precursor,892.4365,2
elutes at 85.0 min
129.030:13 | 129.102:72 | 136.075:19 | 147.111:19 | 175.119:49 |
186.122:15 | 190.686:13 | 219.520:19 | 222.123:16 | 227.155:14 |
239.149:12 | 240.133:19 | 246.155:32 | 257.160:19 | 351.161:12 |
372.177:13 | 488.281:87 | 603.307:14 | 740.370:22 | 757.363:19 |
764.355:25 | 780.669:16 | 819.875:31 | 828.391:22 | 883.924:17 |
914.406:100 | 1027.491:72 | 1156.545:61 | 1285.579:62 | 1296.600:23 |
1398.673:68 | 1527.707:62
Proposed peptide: KQELEEIC(pam)HDLEAR
ID confidence: 90%
PTMs: propionamide on C8 | Calculated monoisotopic mass: 1782.8570 Da | Error: +0.8 ppm | Share of listed intensity explained: 79% | Bond coverage: 12 of 13 | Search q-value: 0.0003 | Species: Mus musculus | Measured neutral mass: 1782.858 Da | Order not shown by the fragments: L11-E12
Fragment assignments:
- 175.12: y1
- 246.16: y2
- 488.28: y4
- 603.31: y5
- 740.37: y6
- 914.41: y7
- 1027.49: y8
- 1156.55: y9
- 1285.58: y10
- 1398.67: y11
- 1527.71: y12
- 764.36: y12 2+
- 828.39: y13 2+
- 257.16: b2
- 757.36: b6
- 1296.60: b10
- 819.88: y13-NH3 2+
- 239.15: b2-H2O
- 240.13: b2-NH3
- 883.92: parent-NH3 2+
- 372.18: int(ELE)

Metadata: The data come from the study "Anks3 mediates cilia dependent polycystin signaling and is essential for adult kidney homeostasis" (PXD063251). Sample origin: Mus musculus. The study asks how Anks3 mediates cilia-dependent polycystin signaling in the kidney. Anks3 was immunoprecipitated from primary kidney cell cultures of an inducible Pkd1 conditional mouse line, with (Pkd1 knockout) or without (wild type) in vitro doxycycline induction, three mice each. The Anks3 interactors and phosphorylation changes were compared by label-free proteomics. Experimental condition: strain: Pkd1 flox/flox; Pax8rtTA; TetOCre; material: primary kidney cell culture; extract: anti-Anks3 immunoprecipitate, 75 kDa gel band. The proteins had been digested by trypsin. The instrument was Q Exactive Plus.